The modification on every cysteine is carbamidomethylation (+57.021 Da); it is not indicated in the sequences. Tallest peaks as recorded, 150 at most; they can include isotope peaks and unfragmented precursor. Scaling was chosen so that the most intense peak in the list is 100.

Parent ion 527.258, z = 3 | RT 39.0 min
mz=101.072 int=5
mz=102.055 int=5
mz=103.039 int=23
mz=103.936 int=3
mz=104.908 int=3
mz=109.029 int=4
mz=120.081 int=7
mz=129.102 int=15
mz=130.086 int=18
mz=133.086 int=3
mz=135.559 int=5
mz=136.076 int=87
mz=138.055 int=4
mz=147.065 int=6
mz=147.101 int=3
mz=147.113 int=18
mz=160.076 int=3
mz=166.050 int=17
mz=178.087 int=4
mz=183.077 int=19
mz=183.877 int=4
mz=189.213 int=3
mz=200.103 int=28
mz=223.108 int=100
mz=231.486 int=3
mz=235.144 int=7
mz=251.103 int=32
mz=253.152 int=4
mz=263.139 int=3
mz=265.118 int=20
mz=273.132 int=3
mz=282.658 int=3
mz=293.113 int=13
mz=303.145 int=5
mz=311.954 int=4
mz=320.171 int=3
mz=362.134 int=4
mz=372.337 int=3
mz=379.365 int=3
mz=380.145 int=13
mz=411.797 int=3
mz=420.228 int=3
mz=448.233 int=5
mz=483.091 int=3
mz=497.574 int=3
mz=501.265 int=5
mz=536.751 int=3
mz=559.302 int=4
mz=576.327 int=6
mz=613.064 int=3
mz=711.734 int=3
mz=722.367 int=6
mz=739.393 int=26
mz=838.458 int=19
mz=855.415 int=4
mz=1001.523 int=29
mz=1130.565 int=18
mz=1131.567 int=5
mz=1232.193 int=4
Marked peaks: 147.11 y1 | 420.23 y3 | 576.33 y4 | 739.39 y5 | 838.46 y6 | 1001.52 y7 | 501.27 y7^2 | 1130.57 y8 | 200.10 b2 | 129.10 y1-H2O | 130.09 y1-NH3 | 559.30 y4-NH3 | 722.37 y5-NH3 | 183.08 b2-NH3 | 223.11 internal-SY-CO | 235.14 internal-YV-CO | 251.10 internal-SY | 263.14 internal-YV | 265.12 internal-YE-CO | 293.11 internal-YE | 320.17 internal-YR | 362.13 internal-SYE-H2O | 380.15 internal-SYE | 101.07 immonium Q | 102.06 immonium E | 136.08 immonium Y | 1131.57 y8+i
Peptide: AQSYEYVYRCIK [near certain]
Chemical formula: C71H106N18O21S

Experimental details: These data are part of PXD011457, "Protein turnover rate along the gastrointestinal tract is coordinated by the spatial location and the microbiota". The sample analysed here came from Mus musculus. Sample conditions: fraction: SAX fraction pH 3. Protease for the digest: trypsin. The method of fragmentation was HCD.